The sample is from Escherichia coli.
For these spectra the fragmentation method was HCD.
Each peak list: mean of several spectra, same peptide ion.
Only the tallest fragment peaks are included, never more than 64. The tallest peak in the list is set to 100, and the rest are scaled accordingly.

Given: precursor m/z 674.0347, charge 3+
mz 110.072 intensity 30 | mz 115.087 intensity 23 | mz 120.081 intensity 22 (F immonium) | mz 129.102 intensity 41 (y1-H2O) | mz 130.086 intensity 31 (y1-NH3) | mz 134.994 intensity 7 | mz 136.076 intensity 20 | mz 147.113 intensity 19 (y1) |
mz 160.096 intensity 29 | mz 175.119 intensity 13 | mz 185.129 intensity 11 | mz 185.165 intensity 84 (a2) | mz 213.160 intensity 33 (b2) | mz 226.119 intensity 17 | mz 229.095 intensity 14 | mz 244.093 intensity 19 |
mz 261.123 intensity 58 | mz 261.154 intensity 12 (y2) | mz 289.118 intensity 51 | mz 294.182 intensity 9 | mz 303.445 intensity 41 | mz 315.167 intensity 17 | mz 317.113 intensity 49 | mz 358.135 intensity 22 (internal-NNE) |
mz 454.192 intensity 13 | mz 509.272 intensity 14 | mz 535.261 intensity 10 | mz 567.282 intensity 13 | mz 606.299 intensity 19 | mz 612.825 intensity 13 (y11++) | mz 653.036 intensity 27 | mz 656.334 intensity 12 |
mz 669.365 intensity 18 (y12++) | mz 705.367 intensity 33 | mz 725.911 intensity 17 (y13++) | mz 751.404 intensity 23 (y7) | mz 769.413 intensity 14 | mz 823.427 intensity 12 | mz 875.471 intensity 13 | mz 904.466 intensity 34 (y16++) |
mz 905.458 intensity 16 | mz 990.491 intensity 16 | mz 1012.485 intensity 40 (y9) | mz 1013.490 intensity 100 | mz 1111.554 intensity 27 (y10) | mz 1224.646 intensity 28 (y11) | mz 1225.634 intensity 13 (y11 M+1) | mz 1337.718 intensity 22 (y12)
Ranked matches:
* VLNNEIILVTC(cam)GSAFKNK, 0.99
Mods: carbamidomethylation on C11; Formula: C89H150N24O27S; Calculated mass: 2019.0823 Da